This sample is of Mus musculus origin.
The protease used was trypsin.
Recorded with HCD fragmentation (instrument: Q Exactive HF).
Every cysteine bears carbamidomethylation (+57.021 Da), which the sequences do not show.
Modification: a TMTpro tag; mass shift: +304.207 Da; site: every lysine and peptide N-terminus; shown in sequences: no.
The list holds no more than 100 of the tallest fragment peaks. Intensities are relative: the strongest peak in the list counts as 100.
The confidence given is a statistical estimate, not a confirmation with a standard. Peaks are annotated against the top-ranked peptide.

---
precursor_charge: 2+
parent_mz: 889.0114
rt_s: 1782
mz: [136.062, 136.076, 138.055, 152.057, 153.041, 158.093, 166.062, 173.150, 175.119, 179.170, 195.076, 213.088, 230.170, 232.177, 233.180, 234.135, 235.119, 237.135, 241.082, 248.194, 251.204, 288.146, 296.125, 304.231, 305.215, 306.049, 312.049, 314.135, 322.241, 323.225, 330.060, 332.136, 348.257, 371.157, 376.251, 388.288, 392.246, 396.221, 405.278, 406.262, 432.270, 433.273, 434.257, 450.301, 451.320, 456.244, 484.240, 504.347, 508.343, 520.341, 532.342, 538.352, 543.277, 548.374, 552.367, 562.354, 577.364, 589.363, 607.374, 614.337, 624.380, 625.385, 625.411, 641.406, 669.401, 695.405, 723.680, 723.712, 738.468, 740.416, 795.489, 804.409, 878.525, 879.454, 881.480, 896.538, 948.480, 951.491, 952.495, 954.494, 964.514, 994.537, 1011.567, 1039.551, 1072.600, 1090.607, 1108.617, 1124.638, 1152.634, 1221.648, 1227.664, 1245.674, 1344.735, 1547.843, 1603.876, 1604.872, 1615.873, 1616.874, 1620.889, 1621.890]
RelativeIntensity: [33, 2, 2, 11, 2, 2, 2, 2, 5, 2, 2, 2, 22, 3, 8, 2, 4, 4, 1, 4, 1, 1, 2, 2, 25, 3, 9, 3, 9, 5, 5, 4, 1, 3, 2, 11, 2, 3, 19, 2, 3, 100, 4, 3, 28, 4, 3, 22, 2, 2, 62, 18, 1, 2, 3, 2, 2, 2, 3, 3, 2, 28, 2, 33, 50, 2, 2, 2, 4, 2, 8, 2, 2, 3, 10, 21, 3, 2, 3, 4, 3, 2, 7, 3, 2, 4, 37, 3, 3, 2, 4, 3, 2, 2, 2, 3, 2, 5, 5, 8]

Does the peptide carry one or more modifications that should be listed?
No modifications to list.

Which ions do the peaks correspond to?
mz,ion
213.09,PD internal
235.12,HP internal
237.14,VH internal
296.13,PDT-18 internal
305.22,tag ion
314.14,PDT internal
371.16,PDTG internal
405.28,a1
433.27,b1
451.32,y1
484.24,PDTGI internal
504.35,a2
520.34,y2-18
532.34,b2
538.35,y2
607.37,y3-18
614.34,y9-18(2+)
625.39,y3
641.41,a3
669.40,b3
738.47,y4
795.49,y5
878.53,y6-18
881.48,b5
896.54,y6
964.51,b6-18
994.54,y7-17
1011.57,y7
1039.55,b7
1090.61,y8-18
1108.62,y8
1124.64,a8
1152.63,b8
1221.65,b9-18
1227.66,y9-18
1245.67,y9
1344.74,y10

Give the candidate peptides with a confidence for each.
QVHPDTGISSK (confidence 99%)

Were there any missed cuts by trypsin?
Zero.

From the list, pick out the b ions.
b1, b2, b3, b5, b7 and b8.